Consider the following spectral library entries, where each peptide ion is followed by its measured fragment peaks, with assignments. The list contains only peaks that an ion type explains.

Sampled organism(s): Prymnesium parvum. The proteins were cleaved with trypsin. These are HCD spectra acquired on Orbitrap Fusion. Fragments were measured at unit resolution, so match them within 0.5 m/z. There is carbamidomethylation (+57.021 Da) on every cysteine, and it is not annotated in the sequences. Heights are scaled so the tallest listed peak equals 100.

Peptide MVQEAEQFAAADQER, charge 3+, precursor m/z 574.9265
945.47   7.2 b8-H2O, 907.44   22.6 y8, 816.47   16.9 b7, 760.39   55.6 y7, 689.38   100.0 y6,
688.36   24.5 b6, 618.24   65.6 y5 or y11^2, 560.23   13.7 b5 isotope, 559.22   34.4 b5, 548.29   21.8 y4 isotope,
547.21   51.2 y4, 530.25   8.7 y4-NH3, 488.22   28.9 b4, 433.22   13.4 y3 isotope, 432.21   44.9 y3,
359.14   20.2 b3, 231.15   18.0 b2, 203.15   48.1 a2, 175.14   46.3 y1, 158.12   17.0 y1-NH3
Reliability: almost certain

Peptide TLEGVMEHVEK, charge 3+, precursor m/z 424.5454
928.54   3.6 y8, 772.37   13.1 y6, 641.33   8.9 y5, 512.28   13.7 y4, 386.78   2.9 y6^2,
375.26   8.5 y3, 276.14   4.6 y2, 215.17   18.2 b2, 187.11   100.0 a2, 147.13   17.4 y1,
129.12   27.0 y1-H2O
Reliability: almost certain

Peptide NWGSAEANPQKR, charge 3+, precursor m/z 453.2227
842.44   12.6 y7, 713.44   24.2 y6, 642.44   19.4 y5, 625.39   8.8 y5-NH3, 528.34   44.1 y4,
303.25   7.9 y2, 284.12   7.1 b2-NH3, 273.19   33.5 a2, 264.71   11.2 y4^2, 223.22   100.0 b4^2,
175.17   33.6 y1, 159.10   45.9 W immonium, 157.16   14.3 y1-H2O
Reliability: almost certain